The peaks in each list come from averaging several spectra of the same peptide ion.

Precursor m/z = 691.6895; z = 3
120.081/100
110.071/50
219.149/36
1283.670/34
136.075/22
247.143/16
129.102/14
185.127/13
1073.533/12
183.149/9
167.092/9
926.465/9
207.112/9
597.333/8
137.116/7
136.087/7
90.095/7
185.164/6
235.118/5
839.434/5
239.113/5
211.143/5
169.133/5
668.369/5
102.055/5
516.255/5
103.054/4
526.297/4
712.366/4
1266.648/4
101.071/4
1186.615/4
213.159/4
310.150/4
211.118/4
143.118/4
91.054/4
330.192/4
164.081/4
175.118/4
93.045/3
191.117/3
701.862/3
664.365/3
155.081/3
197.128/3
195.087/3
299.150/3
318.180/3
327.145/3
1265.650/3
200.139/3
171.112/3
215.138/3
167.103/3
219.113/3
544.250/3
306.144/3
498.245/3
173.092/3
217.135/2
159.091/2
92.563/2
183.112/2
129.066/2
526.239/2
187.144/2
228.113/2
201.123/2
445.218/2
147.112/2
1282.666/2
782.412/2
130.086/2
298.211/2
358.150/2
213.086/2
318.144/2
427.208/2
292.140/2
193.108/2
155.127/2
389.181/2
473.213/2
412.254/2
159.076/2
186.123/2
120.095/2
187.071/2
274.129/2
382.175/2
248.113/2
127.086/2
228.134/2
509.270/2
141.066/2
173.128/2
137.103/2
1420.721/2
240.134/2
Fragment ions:
y1 +R[+10.0083]	185.13
y2 +L	298.21
y3 +N	412.25
y4 +N	526.30
y5 +A	597.33
y6 +A	668.37
y7 +N	782.41
y8 +G	839.43
y9 +S	926.47
y10 +F	1073.53
y11 +I	1186.62
y12 +P	1283.67
y13 +H	1420.72
b2 +VF	247.14
b3 +A	318.18
y4-17	509.27
y12-18	1265.65
y12-17	1266.65
y13-18^2	701.86
a2	219.15
int. AT-18	155.08
int. AT	173.09
int. PI-28	183.15
int. FA-28	191.12
int. NL-28	200.14
int. TH-28	211.12
int. PI	211.14
int. FA	219.11
int. NL	228.13
int. HP	235.12
int. TH	239.11
int. ATH-18	292.14
int. AYA	306.14
int. ATH	310.15
int. FAY	382.18
int. YATH	473.21
imm. H	110.07
imm. F	120.08
imm. Y	136.08
Top hit: VFAYATHPIFSGNAANNLR[+10.0083] (prob. 99%)
Modified residues: a heavy SILAC label on R19
Chemical formula: C88[13C]6H139N23[15N]4O26
Calculated mass: 2072.0467 Da
Share of listed intensity explained: 66%
Bond coverage: 15 of 18
From protein: Ribose-phosphate pyrophosphokinase (prs, P0A717)
Species: Escherichia coli
Order not fixed by the main ion series: V1-F2, Y4-T6

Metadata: The sample is from Escherichia coli. Fragmentation = HCD.